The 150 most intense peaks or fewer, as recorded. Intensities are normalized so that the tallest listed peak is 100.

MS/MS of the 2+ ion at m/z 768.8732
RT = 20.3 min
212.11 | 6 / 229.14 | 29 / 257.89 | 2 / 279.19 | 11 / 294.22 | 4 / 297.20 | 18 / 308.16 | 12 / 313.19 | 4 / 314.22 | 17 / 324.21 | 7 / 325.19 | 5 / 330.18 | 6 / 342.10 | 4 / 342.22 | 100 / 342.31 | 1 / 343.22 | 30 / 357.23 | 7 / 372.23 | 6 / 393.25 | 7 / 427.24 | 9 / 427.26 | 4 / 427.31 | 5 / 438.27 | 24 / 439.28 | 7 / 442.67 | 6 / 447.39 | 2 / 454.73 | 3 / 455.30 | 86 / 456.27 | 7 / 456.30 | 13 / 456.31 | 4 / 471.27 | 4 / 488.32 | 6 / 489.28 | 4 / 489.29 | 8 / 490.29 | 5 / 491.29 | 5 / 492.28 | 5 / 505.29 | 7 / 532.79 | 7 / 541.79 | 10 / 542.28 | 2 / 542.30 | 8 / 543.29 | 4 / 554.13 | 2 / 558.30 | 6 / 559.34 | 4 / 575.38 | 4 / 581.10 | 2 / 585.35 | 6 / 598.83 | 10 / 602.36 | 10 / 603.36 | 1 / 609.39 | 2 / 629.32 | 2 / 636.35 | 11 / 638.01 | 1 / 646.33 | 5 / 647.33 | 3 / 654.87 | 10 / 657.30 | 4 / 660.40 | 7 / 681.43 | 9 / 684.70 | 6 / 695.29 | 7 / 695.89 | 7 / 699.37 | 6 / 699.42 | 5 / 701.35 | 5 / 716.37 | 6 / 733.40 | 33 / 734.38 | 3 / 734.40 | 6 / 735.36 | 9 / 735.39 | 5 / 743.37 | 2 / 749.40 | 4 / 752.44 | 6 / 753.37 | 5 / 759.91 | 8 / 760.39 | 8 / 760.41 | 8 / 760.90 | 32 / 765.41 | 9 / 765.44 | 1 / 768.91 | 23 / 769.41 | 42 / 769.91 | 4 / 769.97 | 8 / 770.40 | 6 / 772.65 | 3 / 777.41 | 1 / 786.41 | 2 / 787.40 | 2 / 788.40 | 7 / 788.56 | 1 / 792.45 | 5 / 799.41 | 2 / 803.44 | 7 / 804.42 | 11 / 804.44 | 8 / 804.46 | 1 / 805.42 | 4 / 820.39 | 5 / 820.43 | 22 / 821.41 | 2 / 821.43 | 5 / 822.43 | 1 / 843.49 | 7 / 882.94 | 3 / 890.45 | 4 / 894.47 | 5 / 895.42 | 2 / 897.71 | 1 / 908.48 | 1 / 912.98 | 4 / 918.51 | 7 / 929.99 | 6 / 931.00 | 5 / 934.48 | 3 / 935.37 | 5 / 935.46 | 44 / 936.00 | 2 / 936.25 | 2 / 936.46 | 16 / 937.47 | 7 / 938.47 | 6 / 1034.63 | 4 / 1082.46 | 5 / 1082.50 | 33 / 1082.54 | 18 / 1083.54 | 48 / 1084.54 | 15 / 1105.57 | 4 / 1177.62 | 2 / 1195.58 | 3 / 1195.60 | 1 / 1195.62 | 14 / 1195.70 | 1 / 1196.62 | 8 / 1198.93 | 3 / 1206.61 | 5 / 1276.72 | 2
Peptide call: NNILFN(deam)SPFNEAR
Match probability: 0.90
Calculated monoisotopic mass: 1535.7369 Da | Mass error: -3.3 ppm | Matched intensity: 44% | Backbone bonds with an ion: 8 of 12 | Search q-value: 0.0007 | Measured neutral mass: 1535.732 Da
Labelled peaks: 212.11 b2-NH3 | 229.14 b2 | 314.22 a3 | 324.21 b3-H2O | 342.22 b3 | 357.23 y3-H2O | 427.24 a4 | 438.27 b4-NH3 | 439.28 b4-NH3 isotope | 455.30 b4 | 456.27 b4 isotope | 471.27 y4-H2O | 489.29 y4 | 541.79 y9++ | 585.35 b5-NH3 | 602.36 b5 | 603.36 b5 isotope | 636.35 y5 | 654.87 y11++ | 699.37 b6-H2O | 716.37 y6-NH3 | 733.40 y6 | 734.38 y6 isotope | 759.91 parent-H2O++ | 786.41 b7-H2O | 787.40 b7-NH3 | 803.44 y7-NH3 | 804.42 b7 | 820.43 y7 | 821.41 y7 isotope | 935.46 y8 | 1082.50 y9 | 1177.62 y10-H2O | 1195.62 y10

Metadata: The sample material stems from Saccharomyces cerevisiae. Recorded for this sample: strain: BY4741; material: isolated vacuoles; genotype: vps35 deletion; time: stationary phase. Enzymatic digestion was performed using trypsin. The fragment scans are low resolution (about ±0.5 m/z).